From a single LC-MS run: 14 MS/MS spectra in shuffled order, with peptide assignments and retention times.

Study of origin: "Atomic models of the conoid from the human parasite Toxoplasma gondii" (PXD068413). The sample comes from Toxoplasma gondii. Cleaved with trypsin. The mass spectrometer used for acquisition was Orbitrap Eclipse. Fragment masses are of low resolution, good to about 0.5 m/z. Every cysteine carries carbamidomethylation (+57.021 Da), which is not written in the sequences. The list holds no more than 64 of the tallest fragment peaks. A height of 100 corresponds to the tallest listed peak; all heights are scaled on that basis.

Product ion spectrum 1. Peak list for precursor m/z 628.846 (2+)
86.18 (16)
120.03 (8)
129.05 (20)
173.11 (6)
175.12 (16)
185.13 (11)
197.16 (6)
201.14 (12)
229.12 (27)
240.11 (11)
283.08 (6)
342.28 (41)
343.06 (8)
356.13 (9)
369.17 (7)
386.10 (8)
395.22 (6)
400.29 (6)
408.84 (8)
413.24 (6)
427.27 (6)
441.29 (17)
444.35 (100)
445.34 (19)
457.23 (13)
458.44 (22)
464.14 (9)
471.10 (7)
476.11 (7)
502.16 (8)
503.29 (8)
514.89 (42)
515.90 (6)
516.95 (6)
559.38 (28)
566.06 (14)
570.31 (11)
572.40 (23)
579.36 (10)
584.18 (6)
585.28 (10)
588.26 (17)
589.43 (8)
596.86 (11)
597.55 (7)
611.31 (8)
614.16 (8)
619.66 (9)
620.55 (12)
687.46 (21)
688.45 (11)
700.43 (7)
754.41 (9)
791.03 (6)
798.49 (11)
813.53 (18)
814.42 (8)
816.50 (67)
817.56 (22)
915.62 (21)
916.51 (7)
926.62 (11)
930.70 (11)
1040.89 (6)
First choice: LDLVEKDPTAR (99%)
Assignments:
y(1) 175.12
a(2) 201.14
b(2) 229.12
b(3) 342.28
y(7)²⁺ 408.84
y(4)-NH3 427.27
b(4) 441.29
y(4) 444.35
y(4) isotope 445.34
y(8)²⁺ 458.44
y(9)²⁺ 514.89
y(5) 559.38
b(5) 570.31
y(10)²⁺ 572.40
y(6) 687.46
y(6) isotope 688.45
y(7)-H2O 798.49
b(7) 813.53
b(7) isotope 814.42
y(7) 816.50
y(7) isotope 817.56
y(8) 915.62
y(8) isotope 916.51
Recorded at 30.0 min

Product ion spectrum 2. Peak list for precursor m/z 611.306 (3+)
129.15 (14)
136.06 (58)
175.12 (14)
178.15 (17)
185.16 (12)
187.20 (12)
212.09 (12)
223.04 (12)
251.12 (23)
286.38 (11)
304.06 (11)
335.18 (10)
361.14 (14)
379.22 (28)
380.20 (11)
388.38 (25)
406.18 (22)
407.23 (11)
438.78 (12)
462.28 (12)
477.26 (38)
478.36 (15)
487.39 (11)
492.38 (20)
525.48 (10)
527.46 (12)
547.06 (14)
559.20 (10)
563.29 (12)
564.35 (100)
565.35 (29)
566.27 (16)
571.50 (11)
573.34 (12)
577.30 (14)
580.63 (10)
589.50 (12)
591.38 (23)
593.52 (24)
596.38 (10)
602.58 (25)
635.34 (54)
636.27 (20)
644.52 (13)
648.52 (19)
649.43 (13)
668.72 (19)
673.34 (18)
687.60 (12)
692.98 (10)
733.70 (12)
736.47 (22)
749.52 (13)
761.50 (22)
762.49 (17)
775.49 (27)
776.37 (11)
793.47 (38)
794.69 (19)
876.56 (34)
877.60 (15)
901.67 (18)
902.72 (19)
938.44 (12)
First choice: LQHIVGIDYGTASAACR (90%)
Assignments:
imm(Y) 136.06
y(1) 175.12
y(2) 335.18
b(3) 379.22
y(3) 406.18
b(8)²⁺ 438.78
y(4) 477.26
y(4) isotope 478.36
b(4) 492.38
y(5) 564.35
y(5) isotope 565.35
b(5) 591.38
y(6) 635.34
y(6) isotope 636.27
b(6) 648.52
y(7) 736.47
b(15)²⁺ 749.52
b(7) 761.50
y(8) 793.47
b(8) 876.56
b(8) isotope 877.60
Recorded at 46.9 min

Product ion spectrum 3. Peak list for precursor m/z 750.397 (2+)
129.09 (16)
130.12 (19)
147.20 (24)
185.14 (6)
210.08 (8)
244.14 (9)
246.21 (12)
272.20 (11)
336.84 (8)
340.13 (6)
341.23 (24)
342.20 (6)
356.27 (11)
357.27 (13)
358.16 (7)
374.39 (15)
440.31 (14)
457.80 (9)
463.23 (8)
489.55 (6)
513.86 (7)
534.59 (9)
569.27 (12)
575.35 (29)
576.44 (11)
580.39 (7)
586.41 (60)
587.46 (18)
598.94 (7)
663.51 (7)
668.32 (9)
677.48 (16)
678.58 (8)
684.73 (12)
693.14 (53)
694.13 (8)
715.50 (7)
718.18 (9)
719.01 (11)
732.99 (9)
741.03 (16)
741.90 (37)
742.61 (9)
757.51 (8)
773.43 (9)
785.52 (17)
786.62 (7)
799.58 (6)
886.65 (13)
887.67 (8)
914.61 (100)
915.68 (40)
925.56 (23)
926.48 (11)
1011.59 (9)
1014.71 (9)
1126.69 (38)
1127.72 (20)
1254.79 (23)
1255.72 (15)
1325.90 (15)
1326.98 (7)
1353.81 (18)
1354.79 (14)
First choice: DRVGFPLEPDQVK (99%)
Assignments:
y(1)-NH3 130.12
y(1) 147.20
a(2) 244.14
y(2) 246.21
b(2) 272.20
b(6)²⁺ 336.84
y(3)-H2O 356.27
y(3)-NH3 357.27
y(3) 374.39
b(8)²⁺ 457.80
y(8)²⁺ 463.23
y(4) 489.55
b(5) 575.35
b(5) isotope 576.44
y(5) 586.41
y(5) isotope 587.46
b(12)²⁺ 677.48
y(12)²⁺ 693.14
y(6) 715.50
a(7) 757.51
b(7) 785.52
b(7) isotope 786.62
b(8) 914.61
b(8) isotope 915.68
y(8) 925.56
y(8) isotope 926.48
b(9) 1011.59
b(10) 1126.69
b(10) isotope 1127.72
b(11) 1254.79
b(11) isotope 1255.72
b(12) 1353.81
b(12) isotope 1354.79
Recorded at 56.3 min

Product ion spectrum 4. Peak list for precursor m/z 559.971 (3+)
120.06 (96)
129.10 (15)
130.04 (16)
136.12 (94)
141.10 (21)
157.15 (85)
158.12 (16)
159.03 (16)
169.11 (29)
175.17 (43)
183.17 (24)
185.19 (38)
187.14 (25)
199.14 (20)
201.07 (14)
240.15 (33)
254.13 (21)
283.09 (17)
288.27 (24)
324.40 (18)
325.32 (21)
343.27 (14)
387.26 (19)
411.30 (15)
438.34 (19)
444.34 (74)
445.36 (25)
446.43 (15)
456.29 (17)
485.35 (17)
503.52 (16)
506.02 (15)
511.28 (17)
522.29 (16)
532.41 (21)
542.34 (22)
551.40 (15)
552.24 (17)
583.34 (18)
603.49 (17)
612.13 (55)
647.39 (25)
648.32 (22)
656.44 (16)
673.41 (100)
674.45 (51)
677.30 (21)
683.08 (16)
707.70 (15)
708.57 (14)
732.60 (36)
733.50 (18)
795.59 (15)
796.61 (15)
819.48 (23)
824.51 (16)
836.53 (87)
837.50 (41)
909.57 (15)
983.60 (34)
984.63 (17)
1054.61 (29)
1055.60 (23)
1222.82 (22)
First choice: ALGTLPAAFYNDGVLR (99%)
Assignments:
imm(F) 120.06
imm(Y) 136.12
a(2) or y(1)-H2O 157.15
y(1) 175.17
b(2) 185.19
y(2) 288.27
b(4)-H2O 325.32
b(4) 343.27
y(3) 387.26
b(5)-H2O 438.34
y(4) 444.34
y(4) isotope 445.36
b(5) 456.29
b(10)²⁺ 503.52
y(5)-NH3 542.34
b(11)-H2O²⁺ 551.40
y(11)²⁺ 612.13
y(6)-NH3 656.44
y(6) 673.41
y(6) isotope 674.45
y(7)-NH3 819.48
b(9)-H2O 824.51
y(7) 836.53
y(7) isotope 837.50
y(8) 983.60
y(8) isotope 984.63
y(9) 1054.61
y(9) isotope 1055.60
y(11) 1222.82
Recorded at 83.5 min

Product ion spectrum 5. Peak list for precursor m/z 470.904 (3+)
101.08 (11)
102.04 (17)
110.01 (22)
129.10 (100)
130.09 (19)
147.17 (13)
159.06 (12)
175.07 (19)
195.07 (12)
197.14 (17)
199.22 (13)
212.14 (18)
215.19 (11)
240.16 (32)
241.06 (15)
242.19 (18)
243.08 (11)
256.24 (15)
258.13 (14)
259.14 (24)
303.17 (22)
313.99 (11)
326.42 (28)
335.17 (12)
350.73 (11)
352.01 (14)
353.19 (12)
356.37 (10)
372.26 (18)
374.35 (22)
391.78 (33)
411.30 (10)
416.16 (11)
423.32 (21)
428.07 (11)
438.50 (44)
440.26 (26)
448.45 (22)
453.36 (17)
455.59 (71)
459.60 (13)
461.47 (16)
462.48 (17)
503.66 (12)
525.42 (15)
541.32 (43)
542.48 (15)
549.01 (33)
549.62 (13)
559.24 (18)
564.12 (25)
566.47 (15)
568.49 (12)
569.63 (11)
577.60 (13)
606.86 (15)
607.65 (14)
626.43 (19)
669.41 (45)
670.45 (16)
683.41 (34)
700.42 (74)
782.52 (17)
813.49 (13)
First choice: EQEELLQTHQR (99%)
Assignments:
a(1) 102.04
imm(H) 110.01
y(1) 175.07
b(2)-H2O 240.16
b(2) 258.13
y(2) 303.17
y(5)²⁺ 335.17
y(6)²⁺ 391.78
y(3) 440.26
y(7)²⁺ 448.45
y(4) 541.32
y(4) isotope 542.48
y(9)²⁺ 577.60
y(5) 669.41
y(5) isotope 670.45
y(6) 782.52
Recorded at 17.8 min

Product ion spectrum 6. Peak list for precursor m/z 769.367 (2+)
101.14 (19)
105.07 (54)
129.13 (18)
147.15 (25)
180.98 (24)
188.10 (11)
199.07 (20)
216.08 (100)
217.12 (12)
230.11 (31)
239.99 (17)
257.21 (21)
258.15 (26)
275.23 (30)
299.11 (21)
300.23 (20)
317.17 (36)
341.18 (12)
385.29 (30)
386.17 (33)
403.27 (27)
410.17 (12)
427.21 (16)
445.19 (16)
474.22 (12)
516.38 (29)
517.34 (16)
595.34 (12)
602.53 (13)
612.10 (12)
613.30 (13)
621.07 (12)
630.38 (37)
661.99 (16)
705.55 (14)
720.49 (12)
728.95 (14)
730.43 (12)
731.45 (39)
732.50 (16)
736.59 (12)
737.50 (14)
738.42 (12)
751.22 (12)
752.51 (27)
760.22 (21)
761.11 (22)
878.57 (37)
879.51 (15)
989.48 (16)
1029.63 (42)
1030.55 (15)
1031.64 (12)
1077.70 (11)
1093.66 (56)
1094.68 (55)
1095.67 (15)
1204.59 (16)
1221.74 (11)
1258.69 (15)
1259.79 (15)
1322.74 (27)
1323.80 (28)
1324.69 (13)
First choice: SQTQSQM(ox)TNLQQK (99%)
Assignments:
y(1)-H2O 129.13
y(1) 147.15
a(2) 188.10
b(2)-NH3 199.07
b(2) 216.08
y(2)-H2O 257.21
y(2)-NH3 258.15
y(2) 275.23
b(3)-H2O 299.11
b(3) 317.17
y(3)-H2O 385.29
y(3) 403.27
b(4)-H2O 427.21
b(4) 445.19
y(4) 516.38
y(5) 630.38
y(11)²⁺ 661.99
y(6) 731.45
y(6) isotope 732.50
y(7) 878.57
y(7) isotope 879.51
y(8)-NH3 989.48
y(9) 1093.66
y(10)-NH3 1204.59
y(10) 1221.74
y(11) 1322.74
Recorded at 12.3 min

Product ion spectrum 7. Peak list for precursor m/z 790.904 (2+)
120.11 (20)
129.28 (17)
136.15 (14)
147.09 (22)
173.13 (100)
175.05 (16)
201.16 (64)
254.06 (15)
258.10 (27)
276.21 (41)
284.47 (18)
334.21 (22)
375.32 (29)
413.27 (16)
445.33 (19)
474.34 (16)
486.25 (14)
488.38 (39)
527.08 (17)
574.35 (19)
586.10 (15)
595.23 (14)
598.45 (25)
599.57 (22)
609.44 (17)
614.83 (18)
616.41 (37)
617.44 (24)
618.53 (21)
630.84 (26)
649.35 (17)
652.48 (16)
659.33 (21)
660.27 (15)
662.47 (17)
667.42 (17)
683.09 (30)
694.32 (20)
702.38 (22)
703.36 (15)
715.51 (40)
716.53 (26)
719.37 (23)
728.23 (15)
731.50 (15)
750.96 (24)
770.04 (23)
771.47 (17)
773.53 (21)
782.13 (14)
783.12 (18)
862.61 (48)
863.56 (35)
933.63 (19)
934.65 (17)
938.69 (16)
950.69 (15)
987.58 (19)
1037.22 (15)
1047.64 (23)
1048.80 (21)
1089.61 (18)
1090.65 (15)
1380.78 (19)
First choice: TVADM(ox)NAFVQLVEK (99%)
Assignments:
imm(F) 120.11
y(1) 147.09
a(2) 173.13
b(2) 201.16
y(2) 276.21
y(3) 375.32
y(4) 488.38
y(5)-H2O 598.45
y(5) 616.41
b(7)-NH3 702.38
y(6) 715.51
b(7) 719.37
prec-H2O²⁺ 782.13
y(7) 862.61
y(8) 933.63
y(9) 1047.64
y(12) 1380.78
Recorded at 72.7 min

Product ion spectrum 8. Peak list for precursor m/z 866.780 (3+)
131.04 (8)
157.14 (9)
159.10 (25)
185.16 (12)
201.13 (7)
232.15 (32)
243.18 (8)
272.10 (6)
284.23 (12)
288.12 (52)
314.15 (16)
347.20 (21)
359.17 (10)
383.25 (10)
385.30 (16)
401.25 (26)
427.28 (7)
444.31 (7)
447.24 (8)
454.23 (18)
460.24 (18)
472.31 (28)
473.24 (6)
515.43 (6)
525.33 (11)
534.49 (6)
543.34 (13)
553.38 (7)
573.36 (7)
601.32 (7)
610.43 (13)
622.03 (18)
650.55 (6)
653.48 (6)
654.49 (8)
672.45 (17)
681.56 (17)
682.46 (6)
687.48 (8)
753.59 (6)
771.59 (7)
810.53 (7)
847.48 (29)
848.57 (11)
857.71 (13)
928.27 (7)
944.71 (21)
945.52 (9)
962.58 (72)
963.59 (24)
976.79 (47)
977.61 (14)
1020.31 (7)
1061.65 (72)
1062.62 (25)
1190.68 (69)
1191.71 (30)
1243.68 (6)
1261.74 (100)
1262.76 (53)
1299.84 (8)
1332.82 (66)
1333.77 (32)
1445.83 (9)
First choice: AIVYLSPPGASTAAGPM(ox)STEAGPAPIR (99%)
Assignments:
a(2) or y(1)-H2O 157.14
b(2) 185.16
b(3) 284.23
y(2) 288.12
y(3) 385.30
b(4) 447.24
y(5) 553.38
y(11)²⁺ 573.36
y(6) 610.43
y(12)²⁺ 622.03
y(7) 681.56
y(7) isotope 682.46
y(8) 810.53
y(20)²⁺ 928.27
y(21)²⁺ 976.79
y(22)²⁺ 1020.31
b(14) or y(13) 1299.84
Recorded at 72.8 min

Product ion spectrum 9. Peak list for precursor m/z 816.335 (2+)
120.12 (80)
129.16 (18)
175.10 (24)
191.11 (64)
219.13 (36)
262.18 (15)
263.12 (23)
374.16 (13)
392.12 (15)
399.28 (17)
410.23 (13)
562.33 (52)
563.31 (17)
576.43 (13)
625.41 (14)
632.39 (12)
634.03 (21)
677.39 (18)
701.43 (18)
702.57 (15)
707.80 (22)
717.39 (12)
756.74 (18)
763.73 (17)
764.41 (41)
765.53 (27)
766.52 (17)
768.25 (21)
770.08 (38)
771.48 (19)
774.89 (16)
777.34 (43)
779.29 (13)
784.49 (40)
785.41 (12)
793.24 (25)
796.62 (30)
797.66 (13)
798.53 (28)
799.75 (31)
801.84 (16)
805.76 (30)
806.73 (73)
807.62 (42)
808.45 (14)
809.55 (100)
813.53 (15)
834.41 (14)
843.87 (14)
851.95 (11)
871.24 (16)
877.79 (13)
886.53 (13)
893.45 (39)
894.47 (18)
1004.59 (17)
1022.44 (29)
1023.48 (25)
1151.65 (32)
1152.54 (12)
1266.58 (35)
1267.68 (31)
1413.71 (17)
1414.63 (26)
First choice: AFFDEEESDYHSR (99%)
Assignments:
imm(F) 120.12
y(1) 175.10
a(2) 191.11
b(2) 219.13
y(2) 262.18
y(3) 399.28
y(4) 562.33
y(4) isotope 563.31
y(9)²⁺ 576.43
y(10)²⁺ 634.03
y(5) 677.39
y(6) 764.41
y(7) 893.45
y(7) isotope 894.47
y(8) 1022.44
y(9) 1151.65
y(9) isotope 1152.54
y(10) 1266.58
y(10) isotope 1267.68
y(11) 1413.71
Recorded at 40.0 min

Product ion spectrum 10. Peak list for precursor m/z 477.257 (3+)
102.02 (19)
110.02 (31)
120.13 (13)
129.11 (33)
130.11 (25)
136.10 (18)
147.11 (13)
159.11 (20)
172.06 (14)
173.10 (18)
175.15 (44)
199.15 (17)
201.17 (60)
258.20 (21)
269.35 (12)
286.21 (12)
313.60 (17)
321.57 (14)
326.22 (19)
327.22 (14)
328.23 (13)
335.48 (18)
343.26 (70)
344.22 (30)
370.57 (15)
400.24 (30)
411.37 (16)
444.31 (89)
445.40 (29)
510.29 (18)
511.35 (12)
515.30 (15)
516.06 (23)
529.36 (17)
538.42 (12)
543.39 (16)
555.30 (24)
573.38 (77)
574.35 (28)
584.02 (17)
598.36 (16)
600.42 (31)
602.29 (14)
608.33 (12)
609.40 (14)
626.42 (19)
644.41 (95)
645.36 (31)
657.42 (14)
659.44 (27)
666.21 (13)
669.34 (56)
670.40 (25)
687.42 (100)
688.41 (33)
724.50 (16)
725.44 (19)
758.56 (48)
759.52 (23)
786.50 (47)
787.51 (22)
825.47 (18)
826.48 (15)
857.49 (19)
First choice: TRVWGSVAETPAR (99%)
Assignments:
imm(W) 159.11
y(1) 175.15
b(2) 258.20
y(3)-NH3 326.22
y(3) 343.26
y(4) 444.31
y(4) isotope 445.40
b(4) 543.39
y(5)-H2O 555.30
y(5) 573.38
y(5) isotope 574.35
b(11)-H2O²⁺ 584.02
b(5) 600.42
y(6) 644.41
y(6) isotope 645.36
b(6) 687.42
b(6) isotope 688.41
b(7) 786.50
b(7) isotope 787.51
b(8) 857.49
Recorded at 28.0 min

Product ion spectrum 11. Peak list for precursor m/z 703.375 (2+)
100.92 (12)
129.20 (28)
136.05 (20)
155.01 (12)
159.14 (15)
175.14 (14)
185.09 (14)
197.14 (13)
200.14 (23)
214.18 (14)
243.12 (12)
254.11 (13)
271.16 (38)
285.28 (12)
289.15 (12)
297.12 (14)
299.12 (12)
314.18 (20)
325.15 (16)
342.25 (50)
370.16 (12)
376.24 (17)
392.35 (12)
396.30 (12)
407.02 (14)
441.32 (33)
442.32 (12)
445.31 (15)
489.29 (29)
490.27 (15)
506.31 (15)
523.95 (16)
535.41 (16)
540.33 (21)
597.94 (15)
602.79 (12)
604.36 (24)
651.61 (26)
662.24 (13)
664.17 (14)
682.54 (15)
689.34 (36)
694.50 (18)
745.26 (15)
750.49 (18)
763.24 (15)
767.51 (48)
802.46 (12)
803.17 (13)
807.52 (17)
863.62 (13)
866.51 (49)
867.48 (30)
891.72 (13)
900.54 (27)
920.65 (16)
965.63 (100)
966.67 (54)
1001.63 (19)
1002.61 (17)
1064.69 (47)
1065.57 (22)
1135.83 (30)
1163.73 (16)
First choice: GAAAAVVVYDISNR (99%)
Assignments:
b(2) 129.20
imm(Y) 136.05
y(1) 175.14
b(3) 200.14
a(4) 243.12
b(4) 271.16
y(2) 289.15
a(5) 314.18
b(5) 342.25
y(3) 376.24
b(6) 441.32
b(6) isotope 442.32
y(4) 489.29
b(7) 540.33
y(5) 604.36
prec-H2O²⁺ 694.50
y(6) 767.51
b(9) 802.46
y(7) 866.51
y(7) isotope 867.48
y(8) 965.63
y(8) isotope 966.67
y(9) 1064.69
y(9) isotope 1065.57
Recorded at 59.2 min

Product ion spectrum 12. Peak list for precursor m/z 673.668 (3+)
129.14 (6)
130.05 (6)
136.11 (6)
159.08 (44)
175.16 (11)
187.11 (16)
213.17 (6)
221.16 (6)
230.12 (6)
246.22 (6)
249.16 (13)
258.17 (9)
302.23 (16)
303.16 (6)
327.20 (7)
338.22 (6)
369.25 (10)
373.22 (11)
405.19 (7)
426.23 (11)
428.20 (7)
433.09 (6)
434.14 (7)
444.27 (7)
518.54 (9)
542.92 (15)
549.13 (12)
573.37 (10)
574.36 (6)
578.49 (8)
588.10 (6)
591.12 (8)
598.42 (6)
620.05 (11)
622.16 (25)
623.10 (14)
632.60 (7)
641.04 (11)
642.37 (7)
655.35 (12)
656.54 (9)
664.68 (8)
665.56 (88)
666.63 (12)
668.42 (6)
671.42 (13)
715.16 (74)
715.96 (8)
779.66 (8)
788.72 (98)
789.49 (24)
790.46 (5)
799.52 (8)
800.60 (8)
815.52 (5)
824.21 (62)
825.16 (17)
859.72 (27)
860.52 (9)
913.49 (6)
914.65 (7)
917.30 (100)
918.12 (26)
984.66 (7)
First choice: SVDAAFVSSAGNAESTRPPR (99%)
Assignments:
a(2) 159.08
y(1) 175.16
b(2) 187.11
b(3) 302.23
y(3) 369.25
b(4) 373.22
b(5)-H2O 426.23
b(5) 444.27
y(10)²⁺ 542.92
b(6)-H2O or y(17)³⁺ 573.37
y(11)²⁺ 578.49
b(6) 591.12
y(12)²⁺ 622.16
y(13)²⁺ 665.56
y(14)²⁺ 715.16
y(15)-H2O²⁺ 779.66
y(15)²⁺ 788.72
y(16)²⁺ 824.21
y(17)²⁺ 859.72
y(8) 913.49
y(18)²⁺ 917.30
Recorded at 41.2 min

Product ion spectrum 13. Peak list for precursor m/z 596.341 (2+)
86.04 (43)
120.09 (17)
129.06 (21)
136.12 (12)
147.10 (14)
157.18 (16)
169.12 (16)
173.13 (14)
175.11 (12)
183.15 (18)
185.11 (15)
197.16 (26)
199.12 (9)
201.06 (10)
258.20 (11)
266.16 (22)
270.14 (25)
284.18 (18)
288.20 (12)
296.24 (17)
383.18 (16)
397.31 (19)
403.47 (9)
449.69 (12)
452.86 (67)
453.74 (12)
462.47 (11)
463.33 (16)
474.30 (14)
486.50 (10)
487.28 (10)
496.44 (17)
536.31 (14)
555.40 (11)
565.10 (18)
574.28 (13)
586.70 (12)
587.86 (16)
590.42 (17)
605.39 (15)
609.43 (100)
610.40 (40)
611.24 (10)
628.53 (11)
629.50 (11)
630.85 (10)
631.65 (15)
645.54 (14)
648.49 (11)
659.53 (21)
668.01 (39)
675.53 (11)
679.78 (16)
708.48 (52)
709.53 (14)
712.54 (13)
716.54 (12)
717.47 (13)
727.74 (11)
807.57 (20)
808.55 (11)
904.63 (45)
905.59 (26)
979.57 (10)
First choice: LSSPVVPDHLK (95%)
Assignments:
y(1) 147.10
a(2) 173.13
b(2)-H2O 183.15
b(2) 201.06
b(3)-H2O 270.14
b(3) 288.20
y(3) 397.31
y(8)²⁺ 452.86
y(9)²⁺ 496.44
y(5) 609.43
y(5) isotope 610.40
y(6) 708.48
y(6) isotope 709.53
y(7) 807.57
y(7) isotope 808.55
y(8) 904.63
y(8) isotope 905.59
Recorded at 34.8 min

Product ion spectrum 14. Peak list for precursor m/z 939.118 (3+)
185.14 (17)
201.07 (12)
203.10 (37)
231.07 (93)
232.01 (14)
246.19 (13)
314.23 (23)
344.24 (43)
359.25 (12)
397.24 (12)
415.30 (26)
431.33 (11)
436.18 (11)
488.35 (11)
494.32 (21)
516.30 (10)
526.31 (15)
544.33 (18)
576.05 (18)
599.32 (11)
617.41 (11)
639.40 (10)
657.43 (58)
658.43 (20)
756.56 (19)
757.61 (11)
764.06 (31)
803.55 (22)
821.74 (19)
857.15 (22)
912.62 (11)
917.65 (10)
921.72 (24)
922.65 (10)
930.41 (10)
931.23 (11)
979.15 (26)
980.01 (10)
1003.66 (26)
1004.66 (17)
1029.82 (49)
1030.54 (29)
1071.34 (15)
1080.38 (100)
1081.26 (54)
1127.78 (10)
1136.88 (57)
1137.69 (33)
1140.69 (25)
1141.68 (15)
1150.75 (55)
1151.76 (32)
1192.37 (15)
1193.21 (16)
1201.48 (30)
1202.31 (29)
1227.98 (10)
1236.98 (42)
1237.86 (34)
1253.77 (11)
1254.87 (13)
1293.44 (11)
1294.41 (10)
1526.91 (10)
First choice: TEIAELTTDEADSGELHSLGEEELVK (99%)
Assignments:
a(2) 203.10
b(2) 231.07
y(2) 246.19
b(3) 344.24
y(3) 359.25
b(4)-H2O 397.24
b(4) 415.30
y(4) 488.35
a(5) 516.30
b(5)-H2O 526.31
b(5) 544.33
y(5) 617.41
b(6)-H2O 639.40
b(6) 657.43
b(6) isotope 658.43
y(14)²⁺ 764.06
y(7) 803.55
y(15)²⁺ 821.74
y(16)²⁺ 857.15
y(17)-H2O²⁺ 912.62
y(17)²⁺ 921.72
y(18)²⁺ 979.15
y(9) 1003.66
y(9) isotope 1004.66
y(19)²⁺ 1029.82
y(20)²⁺ 1080.38
y(21)-H2O²⁺ 1127.78
y(21)²⁺ 1136.88
y(10) 1140.69
y(10) isotope 1141.68
y(22)-H2O²⁺ 1192.37
y(22)²⁺ 1201.48
y(23)²⁺ 1236.98
y(11) 1253.77
y(24)²⁺ 1293.44
y(14) 1526.91
Recorded at 77.4 min